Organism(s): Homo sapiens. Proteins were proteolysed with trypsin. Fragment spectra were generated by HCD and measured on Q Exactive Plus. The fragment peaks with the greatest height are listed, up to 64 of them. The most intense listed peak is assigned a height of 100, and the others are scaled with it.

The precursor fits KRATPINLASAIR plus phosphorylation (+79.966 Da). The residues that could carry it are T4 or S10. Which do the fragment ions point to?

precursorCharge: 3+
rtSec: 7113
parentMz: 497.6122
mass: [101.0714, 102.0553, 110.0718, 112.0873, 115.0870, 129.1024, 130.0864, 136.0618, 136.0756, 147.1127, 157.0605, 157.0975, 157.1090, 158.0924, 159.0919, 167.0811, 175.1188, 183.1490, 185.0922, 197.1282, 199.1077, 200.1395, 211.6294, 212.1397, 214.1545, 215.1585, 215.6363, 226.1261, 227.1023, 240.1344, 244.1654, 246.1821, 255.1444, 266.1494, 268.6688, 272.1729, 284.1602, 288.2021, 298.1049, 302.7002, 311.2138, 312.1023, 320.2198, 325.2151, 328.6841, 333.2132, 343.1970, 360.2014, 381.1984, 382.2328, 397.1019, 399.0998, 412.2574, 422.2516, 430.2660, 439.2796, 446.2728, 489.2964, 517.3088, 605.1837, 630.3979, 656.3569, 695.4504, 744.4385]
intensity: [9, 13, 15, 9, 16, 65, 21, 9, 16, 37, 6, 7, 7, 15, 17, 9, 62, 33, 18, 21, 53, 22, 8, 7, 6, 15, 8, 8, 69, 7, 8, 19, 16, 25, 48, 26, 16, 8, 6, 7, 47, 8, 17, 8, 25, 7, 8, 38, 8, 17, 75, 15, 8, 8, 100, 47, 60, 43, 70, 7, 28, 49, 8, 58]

The modified residue is T4: KRAT[Phospho]PINLASAIR. A fit to y4 at 446.2728, y5 at 517.3088 and y7 at 744.4385 is obtained with T4 and not with S10.

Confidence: 0.99
Marked peaks:
112.0873 → imm(R-NH3)
157.1090 → y1-H2O
158.0924 → y1-NH3
175.1188 → y1
268.6688 → b5-H3PO4++
288.2021 → y2
325.2151 → b6-H3PO4++
343.1970 → int(LASA)
382.2328 → b7-H3PO4++
412.2574 → int(INLA)
439.2796 → b4-H3PO4
446.2728 → y4
517.3088 → y5
630.3979 → y6
744.4385 → y7